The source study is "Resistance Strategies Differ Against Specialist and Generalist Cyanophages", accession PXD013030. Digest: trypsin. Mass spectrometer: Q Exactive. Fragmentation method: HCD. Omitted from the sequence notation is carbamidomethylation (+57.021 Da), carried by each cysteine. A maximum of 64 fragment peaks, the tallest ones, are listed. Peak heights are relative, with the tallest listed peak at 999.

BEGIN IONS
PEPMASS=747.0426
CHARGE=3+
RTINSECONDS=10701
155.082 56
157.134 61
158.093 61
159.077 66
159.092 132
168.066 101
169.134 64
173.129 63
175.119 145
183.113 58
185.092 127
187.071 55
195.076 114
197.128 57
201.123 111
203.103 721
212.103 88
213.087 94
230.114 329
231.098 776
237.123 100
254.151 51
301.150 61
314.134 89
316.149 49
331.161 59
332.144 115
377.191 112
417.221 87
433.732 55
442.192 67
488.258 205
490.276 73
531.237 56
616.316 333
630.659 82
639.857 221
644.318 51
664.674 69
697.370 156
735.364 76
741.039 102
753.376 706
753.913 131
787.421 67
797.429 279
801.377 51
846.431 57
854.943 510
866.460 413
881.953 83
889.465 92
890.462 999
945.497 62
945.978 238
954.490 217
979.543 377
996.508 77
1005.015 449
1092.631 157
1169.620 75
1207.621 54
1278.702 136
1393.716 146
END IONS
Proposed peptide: TETQADSLDWLLLHQANQR
Assignment confidence: 99%
Competing matches: none found
Mods: none | Chemical formula: C96H151N29O33 | Monoisotopic mass: 2238.1029 Da | Bonds covered: 16 of 18 | Neutral mass: 2238.106 Da | Stretches of unproven order: T1-E2, N17-Q18
Assignments: 175.12 is y1 | 417.22 is y3 | 488.26 is y4 | 616.32 is y5 | 753.38 is y6 | 377.19 is y6 2+ | 866.46 is y7 | 433.73 is y7 2+ | 979.54 is y8 | 490.28 is y8 2+ | 1092.63 is y9 | 1278.70 is y10 | 639.86 is y10 2+ | 697.37 is y11 2+ | 753.91 is y12 2+ | 797.43 is y13 2+ | 854.94 is y14 2+ | 890.46 is y15 2+ | 954.49 is y16 2+ | 1005.02 is y17 2+ | 231.10 is b2 | 332.14 is b3 | 531.24 is b5 | 158.09 is y1-NH3 | 846.43 is y14-NH3 2+ | 881.95 is y15-NH3 2+ | 945.98 is y16-NH3 2+ | 996.51 is y17-NH3 2+ | 213.09 is b2-H2O | 314.13 is b3-H2O | 442.19 is b4-H2O | 203.10 is a2 | 741.04 is p-H2O 3+ | 159.08 is AD-CO internal | 173.13 is SL-CO internal | 183.11 is SL-H2O internal | 187.07 is AD internal | 201.12 is SL internal | 212.10 is TQ-H2O internal | 230.11 is TQ internal | 301.15 is TQA internal | 316.15 is DSL internal | 159.09 is Imm-W